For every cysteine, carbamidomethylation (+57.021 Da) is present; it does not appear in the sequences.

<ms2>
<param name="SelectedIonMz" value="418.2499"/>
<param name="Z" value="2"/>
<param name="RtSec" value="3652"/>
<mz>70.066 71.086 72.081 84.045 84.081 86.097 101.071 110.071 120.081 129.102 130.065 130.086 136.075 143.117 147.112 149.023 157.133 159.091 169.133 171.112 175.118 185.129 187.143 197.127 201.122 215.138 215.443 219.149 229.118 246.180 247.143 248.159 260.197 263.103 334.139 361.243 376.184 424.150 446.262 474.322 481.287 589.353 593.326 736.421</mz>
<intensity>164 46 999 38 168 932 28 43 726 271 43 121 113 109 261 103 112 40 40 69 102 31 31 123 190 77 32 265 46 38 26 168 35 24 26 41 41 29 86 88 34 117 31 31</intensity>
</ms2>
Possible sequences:
  VFDLLTK | 99%
Theoretical neutral mass: 834.4851 Da; Intensity explained: 77%; Cleavages seen: 6 of 6; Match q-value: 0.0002
Ion assignments: 72.081 (imm(V)); 86.097 (imm(L/I)); 120.081 (imm(F)); 129.102 (y1-H2O); 219.149 (a2); 147.112 (y1); 201.122 (int DL-CO); 84.081 (imm(K-NH3)); 248.159 (y2); 197.127 (int LT-H2O); 130.086 (y1-NH3); 589.353 (y5); 474.322 (y4); 215.138 (int LT); 229.118 (int DL); 376.184 (int FDL); 361.243 (y3); 187.143 (int LT-CO); 736.421 (y6); 247.143 (b2); 263.103 (int FD)

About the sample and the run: The biological source of the sample is Nasonia vitripennis. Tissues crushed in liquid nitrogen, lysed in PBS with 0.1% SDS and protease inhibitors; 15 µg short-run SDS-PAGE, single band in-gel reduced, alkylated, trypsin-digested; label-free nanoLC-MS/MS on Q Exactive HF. The proteins were cleaved with trypsin. Data were collected on Q Exactive HF.